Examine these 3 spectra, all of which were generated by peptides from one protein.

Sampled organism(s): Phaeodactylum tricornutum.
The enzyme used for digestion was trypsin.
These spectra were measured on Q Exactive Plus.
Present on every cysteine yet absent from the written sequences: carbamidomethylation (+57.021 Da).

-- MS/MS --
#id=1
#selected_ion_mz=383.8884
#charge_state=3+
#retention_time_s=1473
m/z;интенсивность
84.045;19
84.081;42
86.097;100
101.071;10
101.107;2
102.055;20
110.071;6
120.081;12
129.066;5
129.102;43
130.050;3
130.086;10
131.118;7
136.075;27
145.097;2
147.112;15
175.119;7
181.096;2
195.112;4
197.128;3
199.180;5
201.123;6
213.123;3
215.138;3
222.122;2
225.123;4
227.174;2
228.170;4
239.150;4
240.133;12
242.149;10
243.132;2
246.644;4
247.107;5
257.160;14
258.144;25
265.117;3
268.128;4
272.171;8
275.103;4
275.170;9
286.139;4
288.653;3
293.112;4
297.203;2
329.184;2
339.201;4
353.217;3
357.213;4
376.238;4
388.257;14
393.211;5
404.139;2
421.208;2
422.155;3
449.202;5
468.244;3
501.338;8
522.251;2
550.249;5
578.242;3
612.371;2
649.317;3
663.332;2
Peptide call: VKEYELLQK - near certain, 99%
Interpreted peaks: L/I immonium (86.097); y1-H2O (129.102); K-NH3 immonium (84.081); Y immonium (136.075); y2-NH3 (258.144); E immonium (102.055); E-H2O immonium (84.045); y1 (147.112); y3 (388.257); y2-H2O (257.160); int(LQ) (242.149); y1-NH3 (130.086); Q immonium (101.071); y2 (275.170); y4 (501.338); int(KEYE) (550.249); int(LL-CO) (199.180); int(EY) (293.112); b2 (228.170); int(EL-H2O) (225.123); b3-H2O (339.201); b3 (357.213); int(EY-H2O) (275.103); int(EL-CO) (215.138); b5 (649.317); int(EYE) (422.155); int(EY-CO) (265.117); int(EL) (243.132); int(LL) (227.174); K immonium (101.107); y5-H2O (612.371); int(KEY) (421.208)

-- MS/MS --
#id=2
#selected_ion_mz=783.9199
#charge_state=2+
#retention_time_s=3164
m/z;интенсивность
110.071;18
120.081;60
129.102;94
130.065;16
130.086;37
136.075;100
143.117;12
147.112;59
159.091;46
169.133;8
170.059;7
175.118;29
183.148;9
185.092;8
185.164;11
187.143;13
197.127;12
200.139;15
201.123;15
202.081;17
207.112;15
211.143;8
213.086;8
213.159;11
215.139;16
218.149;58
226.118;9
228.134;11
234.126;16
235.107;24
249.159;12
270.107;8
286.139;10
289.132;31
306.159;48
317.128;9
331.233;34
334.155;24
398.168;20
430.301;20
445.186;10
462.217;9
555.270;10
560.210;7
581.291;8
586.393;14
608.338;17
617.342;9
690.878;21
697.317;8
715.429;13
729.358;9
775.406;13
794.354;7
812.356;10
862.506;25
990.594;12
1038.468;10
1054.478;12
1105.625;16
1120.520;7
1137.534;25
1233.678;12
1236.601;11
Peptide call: WFQDKFEGVVLAK - near certain, 99%
Interpreted peaks: y1-H2O (129.102); F immonium (120.081); y1 (147.112); y2 (218.149); a2 (306.159); W immonium (159.091); y1-NH3 (130.086); y3 (331.233); y8 (862.506); b9 (1137.534); b2 (334.155); y12²⁺ (690.878); y4 (430.301); y11-H2O²⁺ (608.338); y10 (1105.625); y2-H2O (200.139); y2-NH3 (201.123); y6 (586.393); parent-NH3²⁺ (775.406); y7 (715.429); y11 (1233.678); y9 (990.594); int(VL-CO) (185.164); b10 (1236.601); int(VL) (213.159); b3-NH3 (445.186); b8 (1038.468); int(EGV) (286.139); b3 (462.217); y11²⁺ (617.342); b9-NH3 (1120.520); b4-NH3 (560.210)

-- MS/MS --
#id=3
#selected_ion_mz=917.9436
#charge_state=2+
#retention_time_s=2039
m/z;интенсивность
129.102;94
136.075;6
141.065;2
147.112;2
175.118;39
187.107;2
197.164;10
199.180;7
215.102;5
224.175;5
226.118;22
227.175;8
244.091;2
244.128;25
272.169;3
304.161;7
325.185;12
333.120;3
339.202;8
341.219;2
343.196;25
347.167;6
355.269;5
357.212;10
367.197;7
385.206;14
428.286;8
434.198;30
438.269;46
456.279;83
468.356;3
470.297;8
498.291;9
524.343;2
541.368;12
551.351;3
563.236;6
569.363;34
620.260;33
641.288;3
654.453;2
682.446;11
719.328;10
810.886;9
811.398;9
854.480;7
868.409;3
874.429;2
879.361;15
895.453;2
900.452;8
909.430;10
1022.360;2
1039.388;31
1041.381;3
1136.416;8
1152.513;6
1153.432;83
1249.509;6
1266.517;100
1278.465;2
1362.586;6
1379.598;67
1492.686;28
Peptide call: VDKLILNCCVGESGDR - near certain, 99%
Interpreted peaks: y11 (1266.517); b4 (456.279); y10 (1153.432); y12 (1379.598); b4-H2O (438.269); y1 (175.118); b5 (569.363); y6 (620.260); y9 (1039.388); y4 (434.198); y13 (1492.686); b3 (343.196); int(DK) (244.128); y8 (879.361); b3-H2O (325.185); a5 (541.368); b6 (682.446); int(DKL) (357.212); parent-NH3²⁺ (909.430); y7 (719.328); y14²⁺ (810.886); a4 (428.286); int(LI) (227.175); int(DKLI) (470.297); int(LI-CO) (199.180); y3 (347.167); y5 (563.236); int(KLI) (355.269); b2 (215.102); int(KLIL) (468.356); y15²⁺ (868.409); b5-H2O (551.351); int(ILN) (341.219); y9-NH3 (1022.360); a2 (187.107); a6 (654.453)

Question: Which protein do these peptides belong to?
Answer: 50S ribosomal protein L5, chloroplastic (PTTT1_LOCUS32533, A0A8J9SAR4).

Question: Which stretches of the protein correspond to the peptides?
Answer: VDKLILNCCVGESGDR (14-29), VKEYELLQK (86-94), WFQDKFEGVVLAK (162-174).

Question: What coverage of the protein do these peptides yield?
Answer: 38 of 176 residues, which is 22%.